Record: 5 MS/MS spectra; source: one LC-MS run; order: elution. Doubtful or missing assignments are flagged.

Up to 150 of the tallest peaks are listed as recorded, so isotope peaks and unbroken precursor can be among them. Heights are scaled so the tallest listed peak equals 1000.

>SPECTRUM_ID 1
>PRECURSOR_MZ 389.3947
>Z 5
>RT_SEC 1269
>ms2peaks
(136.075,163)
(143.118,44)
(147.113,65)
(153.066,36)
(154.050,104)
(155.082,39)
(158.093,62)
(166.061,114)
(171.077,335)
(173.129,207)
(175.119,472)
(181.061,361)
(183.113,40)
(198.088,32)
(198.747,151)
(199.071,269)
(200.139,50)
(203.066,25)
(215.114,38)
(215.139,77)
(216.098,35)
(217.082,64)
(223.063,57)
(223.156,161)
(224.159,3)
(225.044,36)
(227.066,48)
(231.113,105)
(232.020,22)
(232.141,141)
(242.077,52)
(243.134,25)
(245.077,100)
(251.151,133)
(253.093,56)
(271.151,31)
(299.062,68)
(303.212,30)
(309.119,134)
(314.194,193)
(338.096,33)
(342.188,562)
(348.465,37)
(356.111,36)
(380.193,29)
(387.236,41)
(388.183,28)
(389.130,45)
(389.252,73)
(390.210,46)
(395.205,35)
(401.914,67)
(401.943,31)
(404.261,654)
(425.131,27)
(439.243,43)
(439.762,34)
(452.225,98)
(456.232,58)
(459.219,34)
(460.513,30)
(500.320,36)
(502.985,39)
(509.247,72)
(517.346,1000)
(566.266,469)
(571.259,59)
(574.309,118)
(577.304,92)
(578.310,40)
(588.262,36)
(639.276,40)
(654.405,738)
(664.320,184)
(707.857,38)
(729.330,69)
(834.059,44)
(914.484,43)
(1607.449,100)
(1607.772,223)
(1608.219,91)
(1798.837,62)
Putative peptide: ESQDEAKGSDEIHITKR
Posterior probability: 0.90
Also possible: none found
Labelled peaks:
| m/z | ion |
|---|---|
| 517.346 | y4 |
| 654.405 | y5 |
| 404.261 | y3 |
| 175.119 | y1 |
| 199.071 | b2-H2O |
| 217.082 | b2 |
| 158.093 | y1-NH3 |
| 389.130 | int. GSDE |
| 387.236 | y3-NH3 |
| 500.320 | y4-NH3 |
| 439.762 | y7-H2O++ |
| 303.212 | y2 |
| 380.193 | int. EIH |
| 388.183 | int. KGSD |

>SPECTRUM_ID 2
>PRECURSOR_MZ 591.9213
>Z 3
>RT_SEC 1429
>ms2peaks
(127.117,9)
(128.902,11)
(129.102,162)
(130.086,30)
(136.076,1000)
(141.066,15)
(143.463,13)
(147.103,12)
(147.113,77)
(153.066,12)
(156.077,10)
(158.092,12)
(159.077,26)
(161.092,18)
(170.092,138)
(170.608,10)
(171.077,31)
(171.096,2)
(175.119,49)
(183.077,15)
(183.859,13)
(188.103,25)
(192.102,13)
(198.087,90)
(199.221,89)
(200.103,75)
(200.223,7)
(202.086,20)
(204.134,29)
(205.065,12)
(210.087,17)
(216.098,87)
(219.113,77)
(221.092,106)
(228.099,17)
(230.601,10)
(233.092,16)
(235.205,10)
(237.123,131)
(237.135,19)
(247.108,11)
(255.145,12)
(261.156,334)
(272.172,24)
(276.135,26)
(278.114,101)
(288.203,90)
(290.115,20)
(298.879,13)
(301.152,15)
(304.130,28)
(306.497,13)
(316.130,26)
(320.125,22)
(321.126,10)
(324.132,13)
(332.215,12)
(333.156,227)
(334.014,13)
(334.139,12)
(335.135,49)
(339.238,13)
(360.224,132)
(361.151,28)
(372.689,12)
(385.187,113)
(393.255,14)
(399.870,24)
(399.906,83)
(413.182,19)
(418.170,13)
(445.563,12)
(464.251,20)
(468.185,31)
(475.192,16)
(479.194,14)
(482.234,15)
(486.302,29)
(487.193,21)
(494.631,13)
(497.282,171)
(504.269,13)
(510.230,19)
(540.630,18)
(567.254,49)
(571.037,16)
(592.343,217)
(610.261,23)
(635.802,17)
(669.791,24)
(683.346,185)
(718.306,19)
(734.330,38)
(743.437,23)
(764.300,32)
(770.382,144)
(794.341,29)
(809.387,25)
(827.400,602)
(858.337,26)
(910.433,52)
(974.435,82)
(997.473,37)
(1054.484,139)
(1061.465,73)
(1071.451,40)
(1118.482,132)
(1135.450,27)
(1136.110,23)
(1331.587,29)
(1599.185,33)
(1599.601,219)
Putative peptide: GGTYGGYGSM(ox)GSGEHVGGK
Posterior probability: 0.99
Also possible: none found
Labelled peaks:
| m/z | ion |
|---|---|
| 136.076 | immonium Y |
| 827.400 | y9 |
| 261.156 | y3 |
| 683.346 | y7 |
| 497.282 | y5 |
| 129.102 | y1-H2O |
| 770.382 | y8 |
| 1054.484 | y12-CH4SO |
| 360.224 | y4 |
| 1118.482 | y12 |
| 221.092 | int. YG |
| 278.114 | int. YGG |
| 198.087 | b3-H2O |
| 216.098 | b3 |
| 974.435 | y10 |
| 147.113 | y1 |
| 1061.465 | y11 |
| 910.433 | y10-CH4SO |
| 335.135 | int. GGYG |
| 997.473 | y11-CH4SO |
| 130.086 | y1-NH3 |
| 204.134 | y2 |
| 361.151 | b4-H2O |
| 159.077 | int. GT |
| 188.103 | a3 |
| 809.387 | y9-H2O |
| 669.791 | y14++ |
| 237.135 | int. HV |
| 475.192 | b6-H2O |
| 141.066 | int. GT-H2O |
| 324.132 | int. GEH |
| 418.170 | b5-H2O |
| 205.065 | int. M(ox)G |

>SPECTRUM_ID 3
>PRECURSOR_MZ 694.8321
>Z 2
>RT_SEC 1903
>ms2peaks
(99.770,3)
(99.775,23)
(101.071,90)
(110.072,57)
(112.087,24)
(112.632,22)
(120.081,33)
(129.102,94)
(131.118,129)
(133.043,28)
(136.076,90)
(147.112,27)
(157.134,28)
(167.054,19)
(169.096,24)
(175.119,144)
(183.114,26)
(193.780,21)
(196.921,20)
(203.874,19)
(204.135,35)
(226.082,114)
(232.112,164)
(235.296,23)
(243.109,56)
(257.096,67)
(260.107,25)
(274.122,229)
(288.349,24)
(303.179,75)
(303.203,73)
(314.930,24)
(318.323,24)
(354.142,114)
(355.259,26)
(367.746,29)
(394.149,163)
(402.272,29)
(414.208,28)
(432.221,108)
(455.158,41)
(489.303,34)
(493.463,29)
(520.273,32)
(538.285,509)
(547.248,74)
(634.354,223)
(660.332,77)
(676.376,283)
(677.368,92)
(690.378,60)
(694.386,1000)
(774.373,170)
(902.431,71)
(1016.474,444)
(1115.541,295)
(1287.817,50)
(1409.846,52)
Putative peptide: IC(cam)VNQNLDEQR
Posterior probability: 0.99
Also possible: none found
Labelled peaks:
| m/z | ion |
|---|---|
| 1016.474 | y8 |
| 1115.541 | y9 |
| 274.122 | b2 |
| 774.373 | y6 |
| 175.119 | y1 |
| 432.221 | y3 |
| 101.071 | immonium Q |
| 660.332 | y5 |
| 303.179 | y2 |
| 547.248 | y4 |
| 902.431 | y7 |
| 133.043 | immonium C(cam) |
| 414.208 | y3-H2O |
| 112.087 | immonium R-NH3 |
Probably mixed in: ENQYYNSSVVGK, 2+, precursor 694.33. Ions: y1 147.112, y2 204.135, y3 303.203, y4 402.272, y5 489.303, y7 690.378

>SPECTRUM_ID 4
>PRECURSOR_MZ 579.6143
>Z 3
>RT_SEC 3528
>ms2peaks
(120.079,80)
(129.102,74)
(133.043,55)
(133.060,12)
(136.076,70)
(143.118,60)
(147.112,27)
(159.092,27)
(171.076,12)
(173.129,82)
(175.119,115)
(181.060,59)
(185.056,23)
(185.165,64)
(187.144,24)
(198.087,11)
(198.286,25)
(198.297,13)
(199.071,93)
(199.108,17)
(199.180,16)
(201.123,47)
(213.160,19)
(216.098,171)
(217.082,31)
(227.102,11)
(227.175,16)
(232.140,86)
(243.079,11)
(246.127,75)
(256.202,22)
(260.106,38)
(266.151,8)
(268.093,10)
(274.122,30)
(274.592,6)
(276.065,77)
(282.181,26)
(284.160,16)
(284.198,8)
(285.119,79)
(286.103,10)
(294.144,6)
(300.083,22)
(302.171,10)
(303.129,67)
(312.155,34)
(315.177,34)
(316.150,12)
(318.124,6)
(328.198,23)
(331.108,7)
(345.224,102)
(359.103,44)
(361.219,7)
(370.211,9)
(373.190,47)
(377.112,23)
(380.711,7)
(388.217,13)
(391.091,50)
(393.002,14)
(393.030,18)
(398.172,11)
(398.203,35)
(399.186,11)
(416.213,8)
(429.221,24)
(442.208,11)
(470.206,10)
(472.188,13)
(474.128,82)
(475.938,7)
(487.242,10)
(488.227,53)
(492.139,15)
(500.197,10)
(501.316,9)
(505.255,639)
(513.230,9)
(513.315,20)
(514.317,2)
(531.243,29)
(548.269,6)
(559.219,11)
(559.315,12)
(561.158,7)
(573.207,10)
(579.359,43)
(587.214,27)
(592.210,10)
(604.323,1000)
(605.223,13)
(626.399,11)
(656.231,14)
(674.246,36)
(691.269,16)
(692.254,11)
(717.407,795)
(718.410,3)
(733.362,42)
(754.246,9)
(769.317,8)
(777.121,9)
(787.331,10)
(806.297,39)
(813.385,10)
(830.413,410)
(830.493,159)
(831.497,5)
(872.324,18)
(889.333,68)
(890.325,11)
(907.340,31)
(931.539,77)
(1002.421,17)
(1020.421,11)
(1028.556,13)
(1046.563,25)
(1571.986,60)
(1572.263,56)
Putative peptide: SQSIDC(cam)DTLLVC(cam)IGR
Posterior probability: 0.99
Also possible: none found
Labelled peaks:
| m/z | ion |
|---|---|
| 604.323 | y5 |
| 717.407 | y6 |
| 505.255 | y4 |
| 216.098 | b2 |
| 830.493 | y7 |
| 175.119 | y1 |
| 345.224 | y3 |
| 199.071 | b2-NH3 |
| 232.140 | y2 |
| 173.129 | int. SI-CO |
| 285.119 | b3-H2O |
| 931.539 | y8 |
| 276.065 | int. DC(cam) |
| 246.127 | int. C(cam)I-CO |
| 889.333 | b8-H2O |
| 303.129 | b3 |
| 185.165 | int. LV-CO |
| 133.043 | immonium C(cam) |
| 488.227 | y4-NH3 |
| 391.091 | int. DC(cam)D |
| 201.123 | int. SI |
| 373.190 | int. LVC(cam) |
| 359.103 | int. C(cam)DT-H2O |
| 806.297 | b7 |
| 260.106 | int. VC(cam) |
| 674.246 | b6-NH3 |
| 398.203 | b4-H2O |
| 907.340 | b8 |
| 217.082 | int. DT |
| 274.122 | int. C(cam)I |
| 531.243 | b5 |
| 1046.563 | y9 |
| 328.198 | y3-NH3 |
| 377.112 | int. C(cam)DT |
| 213.160 | int. LV |
| 1002.421 | b9-H2O |
| 691.269 | b6 |
| 227.175 | int. LL |
| 199.180 | int. LL-CO |
| 492.139 | int. DC(cam)DT |
| 1028.556 | y9-H2O |
| 388.217 | a4 |
| 316.150 | int. SID |
| 890.325 | b8-NH3 |
| 198.087 | b2-H2O |
| 1020.421 | b9 |
| 399.186 | b4-NH3 |
| 286.103 | b3-NH3 |
| 487.242 | y4-H2O |
| 513.230 | b5-H2O |
| 416.213 | b4 |
| 831.497 | y7 M+1 |
| 718.410 | y6 M+1 |

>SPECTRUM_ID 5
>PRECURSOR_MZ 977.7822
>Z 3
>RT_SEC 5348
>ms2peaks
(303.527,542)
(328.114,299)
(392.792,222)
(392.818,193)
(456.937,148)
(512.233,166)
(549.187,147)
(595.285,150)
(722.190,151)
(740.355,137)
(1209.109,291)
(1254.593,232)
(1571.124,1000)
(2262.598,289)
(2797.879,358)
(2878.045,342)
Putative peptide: DPDIAEVYFPGWGETWSIENLDSYK
Posterior probability: 0.60
Also possible: something unlisted [0.40]
Labelled peaks:
| m/z | ion |
|---|---|
| 328.114 | b3 |
| 1254.593 | y10 |
| 512.233 | b5 |
| 740.355 | b7 |

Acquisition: The sample material stems from Schistosoma mansoni. Experimental condition: material: esophageal fragment; time: adult, 45 days after mouse infection. The proteins underwent trypsin digestion.